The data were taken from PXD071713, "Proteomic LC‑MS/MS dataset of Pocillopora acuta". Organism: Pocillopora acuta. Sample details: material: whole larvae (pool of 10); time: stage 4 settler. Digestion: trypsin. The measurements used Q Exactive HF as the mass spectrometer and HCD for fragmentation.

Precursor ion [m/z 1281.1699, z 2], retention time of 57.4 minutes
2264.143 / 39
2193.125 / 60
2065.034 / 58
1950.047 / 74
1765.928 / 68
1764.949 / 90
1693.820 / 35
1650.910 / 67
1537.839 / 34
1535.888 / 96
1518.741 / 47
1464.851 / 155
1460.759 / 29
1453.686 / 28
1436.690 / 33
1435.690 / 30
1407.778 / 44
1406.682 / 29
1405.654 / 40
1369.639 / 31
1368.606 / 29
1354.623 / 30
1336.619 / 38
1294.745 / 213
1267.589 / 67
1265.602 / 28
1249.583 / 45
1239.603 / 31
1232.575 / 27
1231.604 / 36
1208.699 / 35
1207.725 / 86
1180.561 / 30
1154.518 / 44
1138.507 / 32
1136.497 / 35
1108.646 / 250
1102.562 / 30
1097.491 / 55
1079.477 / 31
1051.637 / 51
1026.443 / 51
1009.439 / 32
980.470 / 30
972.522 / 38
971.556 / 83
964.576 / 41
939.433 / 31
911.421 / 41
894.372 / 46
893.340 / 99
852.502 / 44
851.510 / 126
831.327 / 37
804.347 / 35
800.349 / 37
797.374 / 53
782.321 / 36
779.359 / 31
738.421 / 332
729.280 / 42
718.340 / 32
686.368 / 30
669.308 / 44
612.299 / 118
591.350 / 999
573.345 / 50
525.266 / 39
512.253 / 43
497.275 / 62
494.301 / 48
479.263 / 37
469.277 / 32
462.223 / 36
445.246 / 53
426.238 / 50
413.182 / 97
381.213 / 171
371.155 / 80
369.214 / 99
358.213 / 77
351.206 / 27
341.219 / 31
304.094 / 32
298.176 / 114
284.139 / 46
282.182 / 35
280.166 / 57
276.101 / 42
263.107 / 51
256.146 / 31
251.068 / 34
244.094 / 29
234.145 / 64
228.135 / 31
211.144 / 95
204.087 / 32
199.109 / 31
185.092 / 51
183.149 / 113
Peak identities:
183.149,internal PI-CO
185.092,b2
211.144,internal PI
234.145,y2
244.094,internal GAD
280.166,b3-H2O
282.182,internal PIA
298.176,b3
341.219,a4
351.206,b4-H2O
358.213,internal LFP
369.214,b4
381.213,y3
426.238,b5
445.246,internal PLFS
469.277,a6
479.263,b6-H2O
494.301,y4
497.275,b6
525.266,internal PIAGAD
573.345,y5-H2O
591.350,y5
612.299,b7
669.308,b8
738.421,y6
779.359,b9-H2O
797.374,b9
851.510,y7
911.421,b10
964.576,y8
1009.439,b11-NH3
1026.443,b11
1051.637,y9
1079.477,b12-H2O
1097.491,b12
1108.646,y10
1136.497,b13-H2O
1154.518,b13
1207.725,y11
1239.603,a14
1249.583,b14-H2O
1267.589,b14
1294.745,y12
1336.619,b15-H2O
1354.623,b15
1435.690,b16-H2O
1436.690,b16-NH3
1453.686,b16
1464.851,y14
1535.888,y15
1650.910,y16
1693.820,b19-NH3
1764.949,y17
1950.047,y19
2065.034,y20
2193.125,y22
2264.143,y23
Proposed sequence: SPIAGADGQNDAGLSVGSLLFPLFSK
How sure: 99%
Runners-up: -
Elemental formula: C115H181N29O37
Calculated mass: 2560.3173 Da
Bond coverage: 23 of 25
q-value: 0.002
Protein match: Choloylglycine hydrolase/NAAA C-terminal domain-containing protein (PMEA_00025238, A0AAU9XLW7)
Residues: 88-113
Measured neutral mass: 2560.325 Da
Termini: one end was not made by the enzyme
Order not shown by the fragments: S1-P2, S25-K26